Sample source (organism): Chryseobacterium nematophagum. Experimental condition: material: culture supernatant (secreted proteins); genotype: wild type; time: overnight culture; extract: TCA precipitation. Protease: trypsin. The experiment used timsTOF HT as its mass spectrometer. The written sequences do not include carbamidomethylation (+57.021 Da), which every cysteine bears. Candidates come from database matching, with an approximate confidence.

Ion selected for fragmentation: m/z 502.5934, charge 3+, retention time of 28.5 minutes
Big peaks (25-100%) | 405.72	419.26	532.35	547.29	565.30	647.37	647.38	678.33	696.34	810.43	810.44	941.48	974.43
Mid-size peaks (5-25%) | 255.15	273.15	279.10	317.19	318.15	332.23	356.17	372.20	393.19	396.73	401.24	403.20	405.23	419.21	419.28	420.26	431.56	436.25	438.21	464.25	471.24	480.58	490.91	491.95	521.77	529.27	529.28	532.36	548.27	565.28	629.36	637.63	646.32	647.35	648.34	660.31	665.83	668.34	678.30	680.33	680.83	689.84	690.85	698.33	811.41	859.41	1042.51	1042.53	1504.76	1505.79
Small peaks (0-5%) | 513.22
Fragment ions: {"332.23": "y3", "419.26": "y4", "532.35": "y5", "647.37": "y6", "810.43": "y7", "405.72": "y7^2+", "941.48": "y8", "471.24": "y8^2+", "1042.53": "y9", "521.77": "y9^2+", "464.25": "b4", "565.30": "b5", "696.34": "b6", "859.41": "b7", "974.43": "b8", "680.33": "b12^2+", "401.24": "y4-18", "629.36": "y6-18", "680.83": "y12-17^2+", "547.29": "b5-18", "548.27": "b5-17", "678.33": "b6-18", "436.25": "a4", "668.34": "a6", "279.10": "internal YD"}
Possible sequences: {"KSTFTMYDLSGKK": "confident"}
Modified residues: none
Formula: C67H108N16O21S
Calculated mass: 1504.7596 Da
Precursor error: -0.8 ppm
Share of listed intensity explained: 63%
Backbone bonds with an ion: 8 of 12
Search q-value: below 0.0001
Measured neutral mass: 1504.758 Da